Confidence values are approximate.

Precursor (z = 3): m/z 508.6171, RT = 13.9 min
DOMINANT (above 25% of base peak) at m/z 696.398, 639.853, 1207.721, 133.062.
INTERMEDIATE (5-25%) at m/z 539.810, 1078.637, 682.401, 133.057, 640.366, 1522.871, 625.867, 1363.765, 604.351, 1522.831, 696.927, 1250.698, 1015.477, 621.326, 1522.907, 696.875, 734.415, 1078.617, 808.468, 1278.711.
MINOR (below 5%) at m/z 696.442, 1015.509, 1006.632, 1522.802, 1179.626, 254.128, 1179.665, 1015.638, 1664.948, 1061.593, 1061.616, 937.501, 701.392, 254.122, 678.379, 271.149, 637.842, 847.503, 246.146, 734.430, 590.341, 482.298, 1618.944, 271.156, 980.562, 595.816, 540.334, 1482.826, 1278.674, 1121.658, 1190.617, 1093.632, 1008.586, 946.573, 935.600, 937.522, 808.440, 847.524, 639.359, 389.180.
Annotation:
133.062,y1+
246.146,y2+
271.149,b2+
482.298,b8++
1078.617,b9+
539.810,b9++
1278.674,b11+
639.853,b11++
696.398,b12++
696.875,y12-NH3++
254.122,b2-NH3+
621.326,b5-NH3+
734.415,b6-NH3+
847.503,b7-NH3+
946.573,b8-NH3+
1061.593,b9-NH3+
1190.617,b10-NH3+
595.816,b10-NH3++
1250.698,a11+
271.156,internal NR
Leading candidate: NRPNRLIVDEAIN
P(correct): 99%
Also possible: none found
PTMs: none; Elemental formula: C64H110N22O21; Theoretical neutral mass: 1522.8216 Da; Precursor mass error: +5.2 ppm; Backbone bonds with an ion: 5 of 12; Protein: Transitional endoplasmic reticulum ATPase (VCP, P55072); Position in protein: 21-33; Protein's organism: Homo sapiens; Observed mass: 1522.829 Da; Residues the ladder does not order: N1-R2, P3-V8, E10-A11

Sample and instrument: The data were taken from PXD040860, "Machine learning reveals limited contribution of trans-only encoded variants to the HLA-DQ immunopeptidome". Taxon: Homo sapiens. Experimental condition: run type: fraction series; strain: IHW09063; material: HLA-homozygous B lymphoblastoid cells; medium: RPMI with 15% fetal bovine serum and sodium pyruvate; extract: HLA-DQ-bound peptides (SPVL3 antibody affinity eluate); fraction: RP-HPLC fraction 19. The samples were not digested with a protease. MS used: TripleTOF 5600.